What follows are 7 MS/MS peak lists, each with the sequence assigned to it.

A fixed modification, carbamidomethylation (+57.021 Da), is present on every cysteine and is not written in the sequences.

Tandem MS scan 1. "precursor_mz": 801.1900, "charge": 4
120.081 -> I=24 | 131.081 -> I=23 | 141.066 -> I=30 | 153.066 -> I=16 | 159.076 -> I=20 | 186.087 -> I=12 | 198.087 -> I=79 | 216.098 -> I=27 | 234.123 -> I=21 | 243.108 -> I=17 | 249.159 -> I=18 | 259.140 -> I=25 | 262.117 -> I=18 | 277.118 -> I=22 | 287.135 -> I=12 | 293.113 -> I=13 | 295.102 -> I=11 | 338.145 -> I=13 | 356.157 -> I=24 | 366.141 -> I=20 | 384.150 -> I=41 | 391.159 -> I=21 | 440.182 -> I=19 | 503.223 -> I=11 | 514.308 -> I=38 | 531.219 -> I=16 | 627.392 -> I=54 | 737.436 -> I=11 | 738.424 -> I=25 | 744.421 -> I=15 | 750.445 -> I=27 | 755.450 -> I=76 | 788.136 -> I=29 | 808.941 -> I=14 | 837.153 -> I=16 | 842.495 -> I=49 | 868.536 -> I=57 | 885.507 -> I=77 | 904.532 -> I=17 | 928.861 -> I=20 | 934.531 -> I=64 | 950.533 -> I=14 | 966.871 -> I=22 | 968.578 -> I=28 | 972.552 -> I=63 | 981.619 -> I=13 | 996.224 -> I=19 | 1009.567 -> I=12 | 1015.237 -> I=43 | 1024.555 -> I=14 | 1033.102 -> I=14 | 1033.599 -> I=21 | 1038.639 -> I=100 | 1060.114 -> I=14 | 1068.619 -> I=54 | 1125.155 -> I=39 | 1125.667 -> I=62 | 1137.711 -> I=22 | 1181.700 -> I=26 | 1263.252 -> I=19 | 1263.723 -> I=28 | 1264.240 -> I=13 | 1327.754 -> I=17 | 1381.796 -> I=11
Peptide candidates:
- ASGANFEYIIAEKRGKNNTVGLIQLNRPK	high
Chemical formula: C141H233N43O42; Monoisotopic mass: 3200.7418 Da; Protein: Enoyl-CoA hydratase, mitochondrial (ECHS1, P30084)
Ion assignments: 120.081 immonium F; 131.081 a2; 141.066 b2-H2O; 159.076 b2; 186.087 internal-AN; 198.087 b3-H2O; 216.098 b3; 234.123 internal-NF-CO; 243.108 internal-GAN; 259.140 a4; 262.117 internal-NF; 277.118 internal-FE; 287.135 b4; 293.113 internal-EY; 384.150 b5-NH3; 391.159 internal-NFE; 440.182 internal-FEY; 514.308 y4; 531.219 b6-NH3; 627.392 y5; 738.424 y6-NH3; 750.445 y20^3; 755.450 y6; 788.136 y21^3; 842.495 y22^3; 868.536 y7; 885.507 y23^3; 904.532 y16^2; 934.531 y24^3; 968.578 y17^2; 972.552 y25^3; 981.619 y8; 996.224 y26^3; 1015.237 y27^3; 1033.102 y18^2; 1033.599 y18^2 iso1; 1038.639 y9; 1060.114 y19-NH3^2; 1068.619 y19^2; 1125.155 y20^2; 1137.711 y10; 1181.700 y21^2; 1263.252 y22^2; 1327.754 y23^2

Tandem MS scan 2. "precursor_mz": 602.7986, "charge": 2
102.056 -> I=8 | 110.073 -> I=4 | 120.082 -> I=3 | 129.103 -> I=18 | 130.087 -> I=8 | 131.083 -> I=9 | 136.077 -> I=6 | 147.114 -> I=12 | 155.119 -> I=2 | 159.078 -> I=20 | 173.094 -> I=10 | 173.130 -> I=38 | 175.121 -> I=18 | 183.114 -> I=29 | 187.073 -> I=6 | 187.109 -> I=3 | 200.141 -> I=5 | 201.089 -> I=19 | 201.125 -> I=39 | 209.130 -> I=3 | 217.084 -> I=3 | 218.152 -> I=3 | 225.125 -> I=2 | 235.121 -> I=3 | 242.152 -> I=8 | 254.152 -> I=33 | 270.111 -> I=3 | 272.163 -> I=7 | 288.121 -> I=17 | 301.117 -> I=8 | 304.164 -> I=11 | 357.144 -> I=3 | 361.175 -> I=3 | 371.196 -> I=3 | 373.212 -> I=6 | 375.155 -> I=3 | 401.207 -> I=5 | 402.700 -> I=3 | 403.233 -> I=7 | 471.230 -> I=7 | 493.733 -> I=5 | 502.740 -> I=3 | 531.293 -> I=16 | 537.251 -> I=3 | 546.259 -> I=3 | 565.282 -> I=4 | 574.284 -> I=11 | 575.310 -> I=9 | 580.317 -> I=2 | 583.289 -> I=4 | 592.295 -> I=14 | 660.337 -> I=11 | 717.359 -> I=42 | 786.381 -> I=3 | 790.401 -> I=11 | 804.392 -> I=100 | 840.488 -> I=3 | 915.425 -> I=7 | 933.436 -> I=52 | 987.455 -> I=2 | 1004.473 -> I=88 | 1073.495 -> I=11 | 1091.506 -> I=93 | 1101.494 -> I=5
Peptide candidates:
- ISAESGEQVER	high
Chemical formula: C48H81N15O21; Monoisotopic mass: 1203.5731 Da; Protein: Apolipoprotein L1 (APOL1, O14791)
Ion assignments: 102.056 immonium E; 131.083 internal-SA-CO; 159.078 internal-SA; 173.094 internal-AE-CO; 173.130 a2; 175.121 y1; 183.114 b2-H2O; 187.073 internal-GE; 201.089 internal-AE; 201.125 b2; 217.084 internal-ES; 254.152 b3-H2O; 270.111 internal-SAE-H2O; 272.163 b3; 288.121 internal-SAE; 304.164 y2; 373.212 a4; 375.155 internal-SAES; 401.207 b4; 402.700 y7^2; 403.233 y3; 493.733 y9-H2O^2; 502.740 y9^2; 531.293 y4; 537.251 y10-H2O^2; 546.259 y10^2; 660.337 y5; 717.359 y6; 786.381 y7-H2O; 804.392 y7; 915.425 y8-H2O; 933.436 y8; 987.455 y9-NH3; 1004.473 y9; 1073.495 y10-H2O; 1091.506 y10

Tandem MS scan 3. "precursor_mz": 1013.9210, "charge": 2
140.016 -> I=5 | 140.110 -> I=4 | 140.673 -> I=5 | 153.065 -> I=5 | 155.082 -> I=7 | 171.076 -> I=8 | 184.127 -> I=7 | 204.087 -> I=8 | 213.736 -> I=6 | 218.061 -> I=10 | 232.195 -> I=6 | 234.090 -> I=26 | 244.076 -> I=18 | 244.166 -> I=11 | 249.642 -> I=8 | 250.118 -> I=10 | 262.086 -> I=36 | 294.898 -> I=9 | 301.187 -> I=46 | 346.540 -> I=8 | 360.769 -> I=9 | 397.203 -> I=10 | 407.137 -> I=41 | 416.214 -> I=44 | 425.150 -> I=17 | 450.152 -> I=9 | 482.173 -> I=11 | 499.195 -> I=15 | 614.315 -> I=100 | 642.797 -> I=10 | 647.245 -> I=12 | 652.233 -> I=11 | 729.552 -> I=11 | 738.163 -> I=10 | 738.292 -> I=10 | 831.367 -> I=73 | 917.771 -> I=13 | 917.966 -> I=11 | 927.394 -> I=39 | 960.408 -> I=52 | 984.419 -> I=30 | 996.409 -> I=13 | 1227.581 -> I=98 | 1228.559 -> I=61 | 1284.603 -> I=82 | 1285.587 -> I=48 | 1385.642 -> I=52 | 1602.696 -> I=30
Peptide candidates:
- CTYGCTGPGLEGCPTN(+0.98)GPK	high
Chemical formula: C82H127N23O31S3; Monoisotopic mass: 2025.8230 Da; Protein: Epidermal growth factor receptor (EGFR, P00533)
Ion assignments: 155.082 internal-GP; 218.061 internal-GC; 234.090 a2; 244.076 b2-H2O; 244.166 y2; 262.086 b2; 301.187 y3; 407.137 b3-H2O; 416.214 y4; 425.150 b3; 482.173 b4; 614.315 y6; 642.797 y13^2; 831.367 y8; 960.408 y9; 1227.581 y12; 1284.603 y13; 1385.642 y14; 1602.696 y16

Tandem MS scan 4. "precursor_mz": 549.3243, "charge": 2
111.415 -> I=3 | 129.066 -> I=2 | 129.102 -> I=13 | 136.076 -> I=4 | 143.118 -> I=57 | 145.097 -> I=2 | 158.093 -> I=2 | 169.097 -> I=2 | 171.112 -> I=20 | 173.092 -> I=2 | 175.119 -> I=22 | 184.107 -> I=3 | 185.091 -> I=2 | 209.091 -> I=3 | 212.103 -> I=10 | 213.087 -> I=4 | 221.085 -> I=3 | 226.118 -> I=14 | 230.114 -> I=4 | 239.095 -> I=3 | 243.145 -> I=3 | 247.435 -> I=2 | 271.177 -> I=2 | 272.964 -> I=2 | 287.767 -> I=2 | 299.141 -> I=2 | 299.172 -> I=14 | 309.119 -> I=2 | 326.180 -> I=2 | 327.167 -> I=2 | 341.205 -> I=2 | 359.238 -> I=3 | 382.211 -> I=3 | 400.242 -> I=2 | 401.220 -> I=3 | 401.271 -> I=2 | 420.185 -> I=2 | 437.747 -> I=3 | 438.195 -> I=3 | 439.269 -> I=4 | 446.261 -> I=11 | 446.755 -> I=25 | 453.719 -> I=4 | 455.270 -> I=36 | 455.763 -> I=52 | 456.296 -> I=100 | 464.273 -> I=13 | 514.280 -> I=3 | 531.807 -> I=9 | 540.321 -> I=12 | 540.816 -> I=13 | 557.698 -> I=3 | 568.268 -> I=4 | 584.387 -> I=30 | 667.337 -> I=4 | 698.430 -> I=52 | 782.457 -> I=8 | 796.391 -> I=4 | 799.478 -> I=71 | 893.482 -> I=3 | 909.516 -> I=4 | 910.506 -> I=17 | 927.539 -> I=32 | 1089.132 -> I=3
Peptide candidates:
- GIQTNKPALR	high
Chemical formula: C47H84N16O14; Monoisotopic mass: 1096.6353 Da; Protein: Syntaxin-5 (STX5, Q13190)
Ion assignments: 143.118 a2; 158.093 y1-NH3; 169.097 internal-PA; 171.112 b2; 175.119 y1; 212.103 internal-QT-H2O; 230.114 internal-QT; 243.145 internal-NK; 271.177 a3; 299.172 b3; 341.205 y6-NH3^2; 359.238 y3; 382.211 b4-H2O; 400.242 y7^2; 439.269 y4-NH3; 455.270 y8-H2O^2; 455.763 y8-NH3^2; 456.296 y4; 464.273 y8^2; 540.321 precursor-H2O^2; 540.816 precursor-NH3^2; 584.387 y5; 698.430 y6; 782.457 y7-NH3; 799.478 y7; 909.516 y8-H2O; 910.506 y8-NH3; 927.539 y8

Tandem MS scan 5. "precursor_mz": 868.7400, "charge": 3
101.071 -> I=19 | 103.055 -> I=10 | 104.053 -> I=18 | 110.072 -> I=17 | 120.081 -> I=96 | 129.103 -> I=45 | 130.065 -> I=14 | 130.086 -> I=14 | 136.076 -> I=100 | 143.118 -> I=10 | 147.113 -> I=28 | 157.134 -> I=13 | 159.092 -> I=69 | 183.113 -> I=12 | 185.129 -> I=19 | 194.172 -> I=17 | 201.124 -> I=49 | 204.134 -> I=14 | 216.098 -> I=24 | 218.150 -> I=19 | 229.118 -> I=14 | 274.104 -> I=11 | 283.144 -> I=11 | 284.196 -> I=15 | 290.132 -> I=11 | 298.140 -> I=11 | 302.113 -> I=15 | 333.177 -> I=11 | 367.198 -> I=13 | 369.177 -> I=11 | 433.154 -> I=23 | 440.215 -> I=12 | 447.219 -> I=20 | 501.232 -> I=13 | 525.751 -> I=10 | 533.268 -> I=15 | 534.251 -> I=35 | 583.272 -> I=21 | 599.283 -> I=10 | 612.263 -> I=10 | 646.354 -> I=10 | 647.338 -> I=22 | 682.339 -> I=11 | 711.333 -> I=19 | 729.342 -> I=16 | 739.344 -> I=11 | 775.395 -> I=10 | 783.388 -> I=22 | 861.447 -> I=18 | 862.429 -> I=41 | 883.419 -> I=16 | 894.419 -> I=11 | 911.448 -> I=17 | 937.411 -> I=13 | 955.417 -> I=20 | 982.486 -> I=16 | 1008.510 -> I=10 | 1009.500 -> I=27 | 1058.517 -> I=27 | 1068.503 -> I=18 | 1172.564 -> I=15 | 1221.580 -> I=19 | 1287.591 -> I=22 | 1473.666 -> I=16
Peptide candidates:
- EVSADQVATVMWDYFSQLSNN(+0.98)AK	high
Chemical formula: C114H170N28O40S; Monoisotopic mass: 2603.1850 Da; Protein: Apolipoprotein A-IV (APOA4, P06727)
Ion assignments: 101.071 immonium Q; 104.053 immonium M; 120.081 immonium F; 129.103 y1-H2O; 130.086 y1-NH3; 136.076 immonium Y; 147.113 y1; 159.092 immonium W; 201.124 a2; 216.098 internal-SQ; 218.150 y2; 229.118 b2; 274.104 internal-SAD; 298.140 b3-H2O; 302.113 internal-WD; 333.177 y3; 369.177 b4-H2O; 433.154 internal-MWD; 447.219 y4; 534.251 y5; 612.263 b6-H2O; 647.338 y6; 711.333 b7-H2O; 729.342 b7; 775.395 y7; 862.429 y8; 883.419 b9-H2O; 982.486 b10-H2O; 1009.500 y9; 1172.564 y10; 1287.591 y11; 1473.666 y12

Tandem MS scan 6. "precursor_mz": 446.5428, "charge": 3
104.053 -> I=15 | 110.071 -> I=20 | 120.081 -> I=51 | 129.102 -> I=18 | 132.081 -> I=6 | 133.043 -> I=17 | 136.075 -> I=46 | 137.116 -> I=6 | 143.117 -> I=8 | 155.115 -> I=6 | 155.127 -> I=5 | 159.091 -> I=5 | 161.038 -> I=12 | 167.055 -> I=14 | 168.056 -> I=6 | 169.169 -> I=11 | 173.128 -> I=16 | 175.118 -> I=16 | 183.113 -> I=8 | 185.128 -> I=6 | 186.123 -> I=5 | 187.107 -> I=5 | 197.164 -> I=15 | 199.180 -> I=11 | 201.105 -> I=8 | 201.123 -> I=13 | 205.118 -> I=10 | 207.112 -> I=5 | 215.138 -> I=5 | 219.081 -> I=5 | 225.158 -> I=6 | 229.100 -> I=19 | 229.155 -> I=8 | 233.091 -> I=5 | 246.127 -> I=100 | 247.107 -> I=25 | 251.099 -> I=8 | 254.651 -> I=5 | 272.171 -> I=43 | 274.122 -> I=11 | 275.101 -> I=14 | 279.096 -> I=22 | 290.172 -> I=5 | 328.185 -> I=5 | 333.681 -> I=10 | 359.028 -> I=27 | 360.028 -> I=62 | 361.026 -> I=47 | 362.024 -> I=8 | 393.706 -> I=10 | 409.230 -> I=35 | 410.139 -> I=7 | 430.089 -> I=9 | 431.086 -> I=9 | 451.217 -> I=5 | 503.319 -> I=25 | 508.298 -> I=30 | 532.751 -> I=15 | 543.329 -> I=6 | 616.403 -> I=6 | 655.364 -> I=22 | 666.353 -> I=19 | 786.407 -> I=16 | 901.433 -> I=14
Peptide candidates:
- CIYDMFVHPR	high
Chemical formula: C60H88N16O15S2; Monoisotopic mass: 1336.6056 Da; Protein: Histone-lysine N-methyltransferase SETD7 (SETD7, Q8WTS6)
Ion assignments: 104.053 immonium M; 110.071 immonium H; 120.081 immonium F; 133.043 a1; 136.075 immonium Y; 175.118 y1; 205.118 y3^2; 246.127 a2; 254.651 y4^2; 272.171 y2; 274.122 b2; 279.096 internal-YD; 328.185 y5^2; 393.706 y6^2; 409.230 y3; 410.139 internal-YDM; 451.217 y7^2; 508.298 y4; 532.751 y8^2; 655.364 y5; 786.407 y6; 901.433 y7

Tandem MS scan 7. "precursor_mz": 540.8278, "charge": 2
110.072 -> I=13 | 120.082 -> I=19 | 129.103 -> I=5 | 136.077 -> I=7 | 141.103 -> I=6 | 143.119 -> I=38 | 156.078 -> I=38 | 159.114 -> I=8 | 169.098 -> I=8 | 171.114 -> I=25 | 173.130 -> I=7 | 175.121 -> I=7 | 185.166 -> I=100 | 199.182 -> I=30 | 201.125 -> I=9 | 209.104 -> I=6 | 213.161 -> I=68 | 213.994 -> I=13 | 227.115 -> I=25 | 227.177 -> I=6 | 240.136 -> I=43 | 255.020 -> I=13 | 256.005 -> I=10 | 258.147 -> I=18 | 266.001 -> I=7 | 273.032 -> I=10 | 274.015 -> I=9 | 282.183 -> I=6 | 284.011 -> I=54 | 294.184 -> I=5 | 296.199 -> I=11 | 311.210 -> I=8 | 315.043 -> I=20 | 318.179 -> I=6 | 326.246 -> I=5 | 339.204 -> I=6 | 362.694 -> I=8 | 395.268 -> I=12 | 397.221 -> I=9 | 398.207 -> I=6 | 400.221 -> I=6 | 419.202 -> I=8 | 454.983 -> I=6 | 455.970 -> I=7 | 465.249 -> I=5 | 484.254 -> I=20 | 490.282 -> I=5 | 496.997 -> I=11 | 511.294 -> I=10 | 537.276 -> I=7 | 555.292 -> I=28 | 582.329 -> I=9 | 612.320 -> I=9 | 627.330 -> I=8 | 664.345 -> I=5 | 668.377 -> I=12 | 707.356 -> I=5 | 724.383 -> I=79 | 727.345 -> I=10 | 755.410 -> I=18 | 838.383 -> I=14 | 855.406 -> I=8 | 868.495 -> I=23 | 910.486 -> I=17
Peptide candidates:
- IVLSIASGLAH	high
Chemical formula: C49H85N13O14; Monoisotopic mass: 1079.6339 Da; Protein: Activin receptor type-1 (ACVR1, Q04771)
Ion assignments: 110.072 immonium H; 156.078 y1; 185.166 a2; 209.104 y2-H2O; 213.161 b2; 227.115 y2; 240.136 internal-SGL-H2O; 258.147 internal-SGL; 326.246 b3; 395.268 b4-H2O; 397.221 y4; 484.254 y5; 555.292 y6; 668.377 y7; 755.410 y8; 868.495 y9

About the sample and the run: The sample was sourced from Homo sapiens. Spectra were acquired by HCD fragmentation.